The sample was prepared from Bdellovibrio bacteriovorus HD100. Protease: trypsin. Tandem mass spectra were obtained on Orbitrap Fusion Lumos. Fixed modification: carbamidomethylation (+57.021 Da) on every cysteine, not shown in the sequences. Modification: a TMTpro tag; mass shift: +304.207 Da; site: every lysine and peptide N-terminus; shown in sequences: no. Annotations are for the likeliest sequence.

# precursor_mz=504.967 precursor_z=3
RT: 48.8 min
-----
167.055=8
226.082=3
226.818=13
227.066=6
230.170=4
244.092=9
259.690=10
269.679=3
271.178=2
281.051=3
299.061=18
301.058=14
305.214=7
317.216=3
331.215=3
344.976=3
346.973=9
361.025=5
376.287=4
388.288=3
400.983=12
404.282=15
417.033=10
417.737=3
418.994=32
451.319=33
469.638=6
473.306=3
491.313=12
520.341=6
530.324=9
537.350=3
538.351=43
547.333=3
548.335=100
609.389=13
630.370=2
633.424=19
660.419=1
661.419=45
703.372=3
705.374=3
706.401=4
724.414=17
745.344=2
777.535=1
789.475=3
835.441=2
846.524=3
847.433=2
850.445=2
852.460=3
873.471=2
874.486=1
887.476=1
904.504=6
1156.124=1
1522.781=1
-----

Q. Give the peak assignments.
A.
y1: 451.319
y2: 538.351
y2²⁺: 269.679
y3: 609.389
y4: 724.414
b1: 404.282
b2: 491.313
b3: 548.335
b4: 661.419
b5: 789.475
b6: 904.504
y4-H2O: 706.401
y5-NH3: 835.441
y5-H2O²⁺: 417.737
b2-H2O: 473.306
b3-H2O: 530.324
b6-NH3: 887.476
a1: 376.287
a3: 520.341
a4: 633.424
QD internal: 244.092
whole tag: 305.214

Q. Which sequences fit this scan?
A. VSGIQDASK
Confidence in the match: 0.99
Alternatives: none in contention

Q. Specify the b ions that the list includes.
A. b1, b2, b3, b4, b5 and b6.